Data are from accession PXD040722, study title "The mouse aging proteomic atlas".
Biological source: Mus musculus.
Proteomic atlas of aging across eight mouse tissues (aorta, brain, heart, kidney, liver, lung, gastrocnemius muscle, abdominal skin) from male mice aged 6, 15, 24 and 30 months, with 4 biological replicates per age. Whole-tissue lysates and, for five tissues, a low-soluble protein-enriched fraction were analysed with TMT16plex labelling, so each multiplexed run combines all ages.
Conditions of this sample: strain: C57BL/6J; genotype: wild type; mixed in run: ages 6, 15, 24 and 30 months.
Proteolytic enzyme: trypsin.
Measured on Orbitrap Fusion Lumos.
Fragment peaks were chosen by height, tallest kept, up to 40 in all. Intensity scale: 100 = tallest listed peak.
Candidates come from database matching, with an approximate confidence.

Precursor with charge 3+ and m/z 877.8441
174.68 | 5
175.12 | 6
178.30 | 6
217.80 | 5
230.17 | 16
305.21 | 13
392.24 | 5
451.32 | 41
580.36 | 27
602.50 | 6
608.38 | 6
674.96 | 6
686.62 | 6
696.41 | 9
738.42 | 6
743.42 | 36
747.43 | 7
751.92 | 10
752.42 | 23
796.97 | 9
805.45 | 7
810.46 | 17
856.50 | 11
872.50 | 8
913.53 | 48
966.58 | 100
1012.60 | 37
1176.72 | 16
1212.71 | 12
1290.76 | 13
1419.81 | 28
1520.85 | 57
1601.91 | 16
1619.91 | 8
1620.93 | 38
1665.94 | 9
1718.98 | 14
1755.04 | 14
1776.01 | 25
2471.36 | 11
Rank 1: (tmtpro)-NK(tmtpro)DPLNETVVGLYQ(deam)K(tmtpro)
Confidence: 99%
Other contenders: n/a
PTMs: a TMTpro tag on the N-terminus, a TMTpro tag on K2, deamidation on Q14 and a TMTpro tag on K15
Elemental formula: C100[13C]21H198N22[15N]6O35
Precursor error: +0.1 ppm
Explained intensity: 74%
Cleavages seen: 12 of 14
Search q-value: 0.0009
Order not fixed by the main ion series: K2-D3, P4-L5
Assigned peaks:
b3: 966.58
b8: 1520.85
y5: 913.53
y1: 451.32
y6: 1012.60
y3: 743.42
b7: 1419.81
y2: 580.36
b11: 1776.01
b9++: 810.46
b9-H2O: 1601.91
b5: 1176.72
b10: 1718.98
cleaved tag: 305.21
b6: 1290.76
y8: 1212.71
y4: 856.50
b8-H2O++: 751.92
y12: 1665.94
b9: 1619.91
y14+++: 738.42